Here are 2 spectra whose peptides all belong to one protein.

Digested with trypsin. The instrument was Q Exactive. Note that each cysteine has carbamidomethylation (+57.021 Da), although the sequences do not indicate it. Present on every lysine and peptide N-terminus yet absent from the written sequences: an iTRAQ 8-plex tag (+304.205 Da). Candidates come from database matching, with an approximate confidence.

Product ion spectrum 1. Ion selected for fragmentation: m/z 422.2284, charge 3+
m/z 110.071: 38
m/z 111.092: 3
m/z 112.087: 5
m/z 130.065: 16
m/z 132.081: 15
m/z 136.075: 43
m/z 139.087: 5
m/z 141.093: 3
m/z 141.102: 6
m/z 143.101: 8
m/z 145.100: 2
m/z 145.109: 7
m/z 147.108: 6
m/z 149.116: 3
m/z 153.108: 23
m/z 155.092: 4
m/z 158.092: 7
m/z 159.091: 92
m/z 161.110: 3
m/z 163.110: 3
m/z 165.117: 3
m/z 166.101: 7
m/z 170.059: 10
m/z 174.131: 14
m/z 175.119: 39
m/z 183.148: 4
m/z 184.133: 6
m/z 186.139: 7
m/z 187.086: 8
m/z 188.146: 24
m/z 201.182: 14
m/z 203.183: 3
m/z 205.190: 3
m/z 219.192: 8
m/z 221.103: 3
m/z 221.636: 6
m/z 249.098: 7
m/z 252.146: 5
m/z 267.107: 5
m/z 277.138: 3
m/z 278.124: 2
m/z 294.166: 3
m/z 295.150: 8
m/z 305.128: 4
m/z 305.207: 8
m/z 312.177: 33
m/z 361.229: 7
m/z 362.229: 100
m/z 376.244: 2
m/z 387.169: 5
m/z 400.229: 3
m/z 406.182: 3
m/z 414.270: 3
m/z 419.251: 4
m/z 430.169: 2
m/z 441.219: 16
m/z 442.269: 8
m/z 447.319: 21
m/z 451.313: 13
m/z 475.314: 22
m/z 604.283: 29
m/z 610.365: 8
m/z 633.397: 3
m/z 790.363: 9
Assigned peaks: y1 = 175.119, y2 = 312.177, y3 = 441.219, y4 = 604.283, y5 = 790.363, b1 = 362.229, b2 = 475.314, y1-NH3 = 158.092, y2-H2O = 294.166, y2-NH3 = 295.150, y5-NH3 2+ = 387.169, a2 = 447.319, a3 = 633.397, EH-H2O internal = 249.098, EH internal = 267.107, YEH internal = 430.169, imm(H) = 110.071, imm(R-NH3) = 112.087, imm(Y) = 136.075, imm(W) = 159.091
Peptide call: GIWYEHR
Confidence: very high

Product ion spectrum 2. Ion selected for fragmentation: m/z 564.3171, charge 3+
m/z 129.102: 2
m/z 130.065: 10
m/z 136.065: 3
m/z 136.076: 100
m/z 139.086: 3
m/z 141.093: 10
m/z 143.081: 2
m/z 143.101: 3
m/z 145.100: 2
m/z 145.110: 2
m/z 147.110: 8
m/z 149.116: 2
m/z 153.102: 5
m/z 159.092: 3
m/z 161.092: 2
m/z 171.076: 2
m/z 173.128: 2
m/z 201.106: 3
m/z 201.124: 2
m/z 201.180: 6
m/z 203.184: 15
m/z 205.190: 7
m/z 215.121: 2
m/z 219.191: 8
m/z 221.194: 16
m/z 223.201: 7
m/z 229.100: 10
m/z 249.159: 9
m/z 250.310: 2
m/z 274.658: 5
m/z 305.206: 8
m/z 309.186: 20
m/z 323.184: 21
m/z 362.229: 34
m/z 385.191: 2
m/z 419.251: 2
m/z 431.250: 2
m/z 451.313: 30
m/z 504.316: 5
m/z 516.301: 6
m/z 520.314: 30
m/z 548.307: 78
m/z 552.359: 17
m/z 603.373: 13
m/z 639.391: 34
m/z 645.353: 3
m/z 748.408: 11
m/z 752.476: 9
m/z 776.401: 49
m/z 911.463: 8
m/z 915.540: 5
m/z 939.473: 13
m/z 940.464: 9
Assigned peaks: y1 = 451.313, y2 = 552.359, y3 = 639.391, y4 = 752.476, y5 = 915.540, b1 = 362.229, b2 = 548.307, b3 = 645.353, b4 = 776.401, b5 = 939.473, a2 = 520.314, a4 = 748.408, a5 = 911.463, PM internal = 229.100, imm(Y) = 136.076, imm(W) = 159.092
Peptide call: GWPMYLSTK
Confidence: very high

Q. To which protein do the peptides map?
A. Isocitrate dehydrogenase 1 (idh1, A0A140ZY62).

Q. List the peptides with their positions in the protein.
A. GWPMYLSTK (192-200), GIWYEHR (231-237).

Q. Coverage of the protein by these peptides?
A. 16 of the 262 residues, or 6%.